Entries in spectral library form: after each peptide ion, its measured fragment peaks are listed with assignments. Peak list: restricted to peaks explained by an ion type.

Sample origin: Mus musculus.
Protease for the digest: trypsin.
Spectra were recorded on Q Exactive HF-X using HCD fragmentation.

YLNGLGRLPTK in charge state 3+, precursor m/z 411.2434
1. m/z:136.076, i:100, ann:imm. Y
2. m/z:86.097, i:34, ann:imm. L/I
3. m/z:249.160, i:28, ann:a2
4. m/z:129.102, i:18, ann:y1-H2O
5. m/z:147.113, i:15, ann:y1
6. m/z:671.419, i:13, ann:y6
7. m/z:478.288, i:12, ann:y9²⁺
8. m/z:130.086, i:11, ann:y1-NH3
9. m/z:172.072, i:9, ann:NG internal
10. m/z:421.267, i:6, ann:y8²⁺
11. m/z:469.776, i:6, ann:y9-NH3²⁺
12. m/z:841.526, i:5, ann:y8
13. m/z:345.213, i:5, ann:y3
14. m/z:285.156, i:5, ann:LNG internal
15. m/z:87.056, i:3, ann:imm. N
16. m/z:277.154, i:3, ann:b2
17. m/z:784.506, i:3, ann:y7
18. m/z:228.134, i:3, ann:LN internal
19. m/z:526.314, i:3, ann:y10-NH3²⁺
20. m/z:955.568, i:2, ann:y9
21. m/z:392.755, i:1, ann:y7²⁺
How sure: 99%